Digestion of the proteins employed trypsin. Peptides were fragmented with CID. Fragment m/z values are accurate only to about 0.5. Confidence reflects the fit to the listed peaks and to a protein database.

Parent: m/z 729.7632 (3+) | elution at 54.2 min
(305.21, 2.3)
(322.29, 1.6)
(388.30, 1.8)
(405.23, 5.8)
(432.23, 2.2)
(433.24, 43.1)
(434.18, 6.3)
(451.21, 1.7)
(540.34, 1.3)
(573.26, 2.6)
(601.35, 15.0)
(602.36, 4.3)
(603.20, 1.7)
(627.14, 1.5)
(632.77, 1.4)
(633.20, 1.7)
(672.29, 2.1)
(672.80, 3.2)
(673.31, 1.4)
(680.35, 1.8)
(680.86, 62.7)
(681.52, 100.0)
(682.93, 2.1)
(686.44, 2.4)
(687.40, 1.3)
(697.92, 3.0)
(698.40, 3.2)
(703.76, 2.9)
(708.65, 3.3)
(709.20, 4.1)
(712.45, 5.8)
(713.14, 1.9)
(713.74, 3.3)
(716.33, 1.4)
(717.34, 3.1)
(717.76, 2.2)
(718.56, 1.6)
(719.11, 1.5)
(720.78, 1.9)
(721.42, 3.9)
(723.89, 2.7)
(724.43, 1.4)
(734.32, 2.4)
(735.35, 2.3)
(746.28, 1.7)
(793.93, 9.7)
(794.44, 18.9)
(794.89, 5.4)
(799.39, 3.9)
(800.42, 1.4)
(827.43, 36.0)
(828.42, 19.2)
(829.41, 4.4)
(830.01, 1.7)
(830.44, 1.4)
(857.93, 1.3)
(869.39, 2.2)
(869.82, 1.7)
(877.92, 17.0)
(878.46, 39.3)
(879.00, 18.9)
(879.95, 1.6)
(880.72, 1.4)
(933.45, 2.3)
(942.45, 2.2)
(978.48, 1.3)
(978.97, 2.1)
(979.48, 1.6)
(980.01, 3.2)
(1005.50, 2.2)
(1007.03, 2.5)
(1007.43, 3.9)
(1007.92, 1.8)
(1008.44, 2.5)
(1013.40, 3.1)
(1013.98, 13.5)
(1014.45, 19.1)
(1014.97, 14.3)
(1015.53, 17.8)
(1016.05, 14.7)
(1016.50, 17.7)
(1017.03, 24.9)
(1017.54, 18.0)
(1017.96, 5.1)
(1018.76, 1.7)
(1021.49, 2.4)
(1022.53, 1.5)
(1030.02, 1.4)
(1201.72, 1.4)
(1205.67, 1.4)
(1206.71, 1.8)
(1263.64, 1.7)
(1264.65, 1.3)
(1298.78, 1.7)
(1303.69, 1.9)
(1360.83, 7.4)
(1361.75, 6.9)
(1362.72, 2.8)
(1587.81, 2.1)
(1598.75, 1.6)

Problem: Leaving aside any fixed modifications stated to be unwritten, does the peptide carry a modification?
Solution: Yes, the peptide has a TMTpro tag on the N-terminus and a TMTpro tag on K8.

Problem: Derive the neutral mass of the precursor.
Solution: 2186.268 Da, where the mass equals 3 times (m/z − 1.00728).

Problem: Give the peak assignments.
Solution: 734.32 = y6 | 1360.83 = y9 +PPK[TMTpro] | 680.86 = y9²⁺ | 794.44 = y11²⁺ +PE | 878.46 = y13²⁺ +PA | 433.24 = b1 +[TMTpro]-Q | 601.35 = b3 +PA | 698.40 = b4 +P | 827.43 = b5 +E | 1021.49 = b7 +PP | 1007.03 = b13²⁺ | 717.34 = y6-NH3 | 405.23 = a1 | 573.26 = a3 | 723.89 = precursor-H2O³⁺ | 434.18 = b1 iso1 | 602.36 = b3 iso1 | 828.42 = b5 iso1 | 1022.53 = b7 iso1 | 1361.75 = y9 iso1

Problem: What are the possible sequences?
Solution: [TMTpro]-QPAPEPPK[TMTpro]PYSLVR
Assignment confidence: 0.99
Also possible: none